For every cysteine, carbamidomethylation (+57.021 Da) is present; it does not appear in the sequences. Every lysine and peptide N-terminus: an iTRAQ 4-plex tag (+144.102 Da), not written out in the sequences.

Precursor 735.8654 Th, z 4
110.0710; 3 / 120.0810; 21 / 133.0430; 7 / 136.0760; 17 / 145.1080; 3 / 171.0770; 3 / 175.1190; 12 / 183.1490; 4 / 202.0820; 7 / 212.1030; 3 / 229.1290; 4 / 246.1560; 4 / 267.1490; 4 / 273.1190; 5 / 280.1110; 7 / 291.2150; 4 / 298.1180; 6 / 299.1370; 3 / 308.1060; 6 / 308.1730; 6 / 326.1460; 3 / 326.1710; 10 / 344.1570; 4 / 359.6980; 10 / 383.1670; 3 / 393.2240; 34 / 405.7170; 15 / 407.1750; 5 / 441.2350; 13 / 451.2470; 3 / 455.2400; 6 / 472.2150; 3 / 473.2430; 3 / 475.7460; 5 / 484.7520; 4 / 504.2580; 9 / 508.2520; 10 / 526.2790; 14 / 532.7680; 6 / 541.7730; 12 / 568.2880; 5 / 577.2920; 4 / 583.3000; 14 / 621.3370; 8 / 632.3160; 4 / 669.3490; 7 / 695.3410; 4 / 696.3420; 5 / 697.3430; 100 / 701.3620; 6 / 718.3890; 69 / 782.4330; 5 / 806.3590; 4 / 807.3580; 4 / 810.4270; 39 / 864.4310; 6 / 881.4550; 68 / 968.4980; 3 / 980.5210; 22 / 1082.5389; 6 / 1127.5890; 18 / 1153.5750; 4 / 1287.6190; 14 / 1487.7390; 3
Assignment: YFAGNLASGGAAGATSLCFVYPLDFAR (secure, 99%)
PTMs: only the fixed ones
Formula: C132[13C]3H198N33[15N]O38S
Precursor error: -2.5 ppm
Explained intensity: 71%
Measured neutral mass: 2939.432 Da
Ion assignments:
Imm-F	120.08
Imm-C(cam)	133.04
Imm-Y	136.08
cleaved tag	145.11
y1	175.12
internal SGG	202.08
y2-NH3	229.13
y2	246.16
internal ASGG	273.12
internal CF-CO	280.11
internal CF	308.11
b1	308.17
internal PLD	326.17
y6++	359.70
y3	393.22
internal CFV	407.18
b2	455.24
internal PLDF	473.24
y4	508.25
b3	526.28
b4	583.30
y5	621.34
a5	669.35
b5	697.34
y6-NH3	701.36
y6	718.39
a6	782.43
b6	810.43
b7-NH3	864.43
b8	968.50
y8	980.52
b10	1082.54
y9	1127.59
b11	1153.58
y10	1287.62
y12	1487.74

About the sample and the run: Sample source (organism): Mus musculus. Experimental condition: material: sperm; itraq mix: Cmtm4 knockout and wild type. Protease for the digest: trypsin. Data acquired on Q Exactive.